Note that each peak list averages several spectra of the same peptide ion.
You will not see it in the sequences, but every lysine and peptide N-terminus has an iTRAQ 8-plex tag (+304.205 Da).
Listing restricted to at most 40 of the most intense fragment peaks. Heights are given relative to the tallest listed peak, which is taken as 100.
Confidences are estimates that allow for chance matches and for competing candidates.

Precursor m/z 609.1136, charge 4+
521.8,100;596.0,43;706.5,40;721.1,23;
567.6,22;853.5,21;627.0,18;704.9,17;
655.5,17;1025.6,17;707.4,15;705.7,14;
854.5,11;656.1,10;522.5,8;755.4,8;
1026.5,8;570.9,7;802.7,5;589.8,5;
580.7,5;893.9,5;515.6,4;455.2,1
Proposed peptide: TLTSLKGVTAFGFDLVR (prob. 90%)
Modified residues: only the fixed ones | Monoisotopic mass: 2432.4253 Da | Explained intensity: 38% | Order not shown by the fragments: T1-K6, G12-R17
Peaks accounted for:
y6: 706.5
y7: 853.5
y9: 1025.6
b6++: 627.0
b7++: 655.5
b8++: 704.9
b9++: 755.4
b5-H2O: 802.7
y7 M+1: 854.5
y9 M+1: 1026.5

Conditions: Sample organism: Arabidopsis thaliana. The spectra were recorded with CID fragmentation. Low-resolution MS/MS; allow 0.5 m/z on fragment masses.